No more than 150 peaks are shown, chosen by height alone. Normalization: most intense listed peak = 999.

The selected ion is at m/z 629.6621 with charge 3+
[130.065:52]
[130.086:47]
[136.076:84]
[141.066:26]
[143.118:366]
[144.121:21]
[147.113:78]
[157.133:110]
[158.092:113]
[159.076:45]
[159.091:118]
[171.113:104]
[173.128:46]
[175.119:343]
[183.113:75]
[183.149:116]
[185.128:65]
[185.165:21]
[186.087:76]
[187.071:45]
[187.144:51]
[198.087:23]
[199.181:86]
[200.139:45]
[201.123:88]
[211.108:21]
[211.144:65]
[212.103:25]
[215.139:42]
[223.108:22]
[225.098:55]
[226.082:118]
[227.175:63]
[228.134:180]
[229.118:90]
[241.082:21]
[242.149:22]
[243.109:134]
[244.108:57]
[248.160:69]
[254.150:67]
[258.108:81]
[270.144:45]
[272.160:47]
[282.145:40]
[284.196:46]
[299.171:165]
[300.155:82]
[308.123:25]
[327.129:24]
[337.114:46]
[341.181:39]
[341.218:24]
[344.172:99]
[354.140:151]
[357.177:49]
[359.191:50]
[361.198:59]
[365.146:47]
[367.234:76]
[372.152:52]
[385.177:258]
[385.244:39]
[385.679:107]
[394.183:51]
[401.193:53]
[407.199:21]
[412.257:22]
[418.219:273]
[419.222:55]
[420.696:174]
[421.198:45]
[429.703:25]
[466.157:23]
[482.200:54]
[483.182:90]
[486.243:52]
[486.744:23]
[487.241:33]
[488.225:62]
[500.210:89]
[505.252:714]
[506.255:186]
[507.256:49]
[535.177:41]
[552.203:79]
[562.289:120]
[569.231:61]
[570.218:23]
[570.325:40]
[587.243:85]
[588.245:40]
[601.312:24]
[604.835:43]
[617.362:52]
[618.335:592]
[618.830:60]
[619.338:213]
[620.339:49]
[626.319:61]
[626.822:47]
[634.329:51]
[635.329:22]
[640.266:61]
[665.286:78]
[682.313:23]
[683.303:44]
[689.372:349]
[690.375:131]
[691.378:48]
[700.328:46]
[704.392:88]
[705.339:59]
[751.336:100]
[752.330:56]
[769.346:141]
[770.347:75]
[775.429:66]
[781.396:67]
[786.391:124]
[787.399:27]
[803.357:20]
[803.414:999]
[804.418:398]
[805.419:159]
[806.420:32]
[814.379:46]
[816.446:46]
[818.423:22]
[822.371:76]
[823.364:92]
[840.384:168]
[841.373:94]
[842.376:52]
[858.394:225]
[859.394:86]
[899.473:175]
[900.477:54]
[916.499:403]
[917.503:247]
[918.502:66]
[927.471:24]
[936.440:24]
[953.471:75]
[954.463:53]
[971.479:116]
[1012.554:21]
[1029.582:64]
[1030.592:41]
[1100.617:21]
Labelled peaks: 141.07 int. SA-H2O | 157.13 int. AI-CO | 158.09 y1-NH3 | 159.08 int. SA | 159.09 W immonium | 173.13 int. SL-CO | 175.12 y1 | 183.11 int. SL-H2O | 185.13 int. AI | 186.09 int. NA | 199.18 int. IL-CO | 200.14 int. LN-CO | 201.12 int. SL | 225.10 b2-H2O | 226.08 b2-NH3 | 227.18 int. IL | 228.13 int. LN | 243.11 b2 | 244.11 int. GW | 254.15 int. LSA-H2O | 258.11 int. QE | 272.16 int. LSA | 299.17 int. LNA | 341.22 int. ILN | 344.17 y2-NH3 | 354.14 b3-NH3 | 359.19 int. SLSA | 361.20 y2 | 372.15 int. NQE | 385.24 int. LSAI | 401.19 y3-NH3 | 412.26 int. AILN | 418.22 y3 | 419.22 y3 iso1 | 482.20 b4-H2O | 483.18 b4-NH3 | 487.24 y4-H2O | 488.23 y4-NH3 | 500.21 b4 | 505.25 y4 | 506.26 y4 iso1 | 507.26 y4 iso2 | 569.23 b5-H2O | 570.22 b5-NH3 | 587.24 b5 | 588.25 b5 iso1 | 601.31 y5-NH3 | 618.34 y5 | 619.34 y5 iso1 | 620.34 y5 iso2 | 682.31 b6-H2O | 683.30 b6-NH3 | 689.37 y6 | 690.38 y6 iso1 | 691.38 y6 iso2 | 700.33 b6 | 769.35 b7-H2O | 770.35 b7-H2O iso1 | 786.39 y7-NH3 | 787.40 y7-NH3 iso1 | 803.41 y7 | 804.42 y7 iso1 | 805.42 y7 iso2 | 806.42 y7 iso3 | 840.38 b8-H2O | 841.37 b8-NH3 | 842.38 b8-NH3 iso1 | 858.39 b8 | 859.39 b8 iso1 | 899.47 y8-NH3 | 900.48 y8-NH3 iso1 | 916.50 y8 | 917.50 y8 iso1 | 918.50 y8 iso2 | 953.47 b9-H2O | 971.48 b9 | 1012.55 y9-NH3 | 1029.58 y9 | 1030.59 y9 iso1 | 1100.62 y10
Peptide matches: {"QNQESLSAILNALSGWR": 0.99}
Molecular formula: C81H131N25O27; Error: -0.1 ppm; Matched intensity: 70%; Cleavages seen: 14 of 16; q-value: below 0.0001; Source protein: Oligopeptidase F (VSAL_I1729, B6EN04); Residues: 215-231; Precursor neutral mass: 1885.964 Da

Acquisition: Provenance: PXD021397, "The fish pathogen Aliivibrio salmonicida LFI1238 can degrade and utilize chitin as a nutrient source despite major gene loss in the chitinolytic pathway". Taxon: Aliivibrio salmonicida LFI1238. The study tests whether the fish pathogen Aliivibrio salmonicida LFI1238 can degrade and use chitin despite gene decay in its chitinolytic pathway. Proteomics was done on cultures grown on beta-chitin as the sole carbon source, split into supernatant, cell pellet and substrate-bound fractions, to detect the chitinase and lytic polysaccharide monooxygenases. Experimental condition: strain: LFI1238; medium: minimal medium with 1% beta-chitin as sole carbon source; time: mid-exponential phase. The sample was digested using trypsin. Data were collected with HCD fragmentation on Q Exactive.